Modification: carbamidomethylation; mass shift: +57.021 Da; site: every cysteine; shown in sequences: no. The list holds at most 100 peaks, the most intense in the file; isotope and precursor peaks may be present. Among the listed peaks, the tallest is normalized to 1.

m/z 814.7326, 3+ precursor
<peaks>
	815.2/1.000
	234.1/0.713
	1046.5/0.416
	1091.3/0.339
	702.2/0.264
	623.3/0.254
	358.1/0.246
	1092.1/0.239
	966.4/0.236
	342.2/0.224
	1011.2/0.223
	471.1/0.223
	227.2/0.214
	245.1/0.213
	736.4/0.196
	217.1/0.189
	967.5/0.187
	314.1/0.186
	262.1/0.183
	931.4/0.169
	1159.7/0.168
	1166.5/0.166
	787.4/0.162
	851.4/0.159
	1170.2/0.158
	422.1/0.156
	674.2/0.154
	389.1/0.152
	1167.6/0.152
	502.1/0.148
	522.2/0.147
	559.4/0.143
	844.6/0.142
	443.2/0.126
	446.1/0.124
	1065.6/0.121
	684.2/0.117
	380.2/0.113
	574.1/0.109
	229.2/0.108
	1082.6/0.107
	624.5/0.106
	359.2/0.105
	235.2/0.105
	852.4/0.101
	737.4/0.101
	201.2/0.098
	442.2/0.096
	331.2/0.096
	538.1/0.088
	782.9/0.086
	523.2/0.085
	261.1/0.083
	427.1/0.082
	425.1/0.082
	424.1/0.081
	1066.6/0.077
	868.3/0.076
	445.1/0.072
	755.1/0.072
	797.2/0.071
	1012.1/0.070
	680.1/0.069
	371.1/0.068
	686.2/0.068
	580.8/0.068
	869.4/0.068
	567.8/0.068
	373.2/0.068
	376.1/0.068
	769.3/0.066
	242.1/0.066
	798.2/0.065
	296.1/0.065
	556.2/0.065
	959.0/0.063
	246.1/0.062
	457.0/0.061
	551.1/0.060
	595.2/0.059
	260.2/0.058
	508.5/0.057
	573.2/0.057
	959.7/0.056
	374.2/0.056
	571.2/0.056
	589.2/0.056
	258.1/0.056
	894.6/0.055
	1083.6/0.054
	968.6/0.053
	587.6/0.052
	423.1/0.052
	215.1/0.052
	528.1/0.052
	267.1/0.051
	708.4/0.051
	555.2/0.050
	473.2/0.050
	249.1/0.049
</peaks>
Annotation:
246.1 y2
359.2 y3
522.2 y4
623.3 y5
736.4 y6
851.4 y7
966.4 y8
1065.6 y9
1166.5 y10
782.9 y13²⁺
1011.2 y17²⁺
1091.3 y18²⁺
262.1 b2
422.1 b3
342.2 y3-NH3
894.6 y15-H2O²⁺
245.1 b2-NH3
787.4 b13-H2O²⁺
234.1 a2
423.1 b3 iso1
624.5 y5 iso1
737.4 y6 iso1
852.4 y7 iso1
1066.6 y9 iso1
1167.6 y10 iso1
Assignment: NFCSQLEHIFTVDDLTYLAR
Probability: 99%
Also possible: none found
Modified residues: only the fixed ones
Calculated mass: 2441.1685 Da
Backbone bonds with an ion: 12 of 19
Taxon: Bacillus subtilis
Order taken from the database: N1-F2, S4-E7, H8-F10, A19-R20

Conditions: The origin of the sample is Bacillus subtilis subsp. subtilis NCIB 3610 = ATCC 6051 = DSM 10. Time-resolved study of metabolic remodeling during pellicle biofilm development in Bacillus subtilis, combining metabolomics, transcriptomics and proteomics. Biofilm cells were sampled at time points from 8 to 32 hours of growth; these runs are proteomic analyses of late biofilm time points. Conditions of this sample: strain: NCIB 3610; material: pellicle biofilm cells; time: 28 h. Protease used: trypsin. Fragmentation method: HCD. Fragment masses are of low resolution, good to about 0.5 m/z.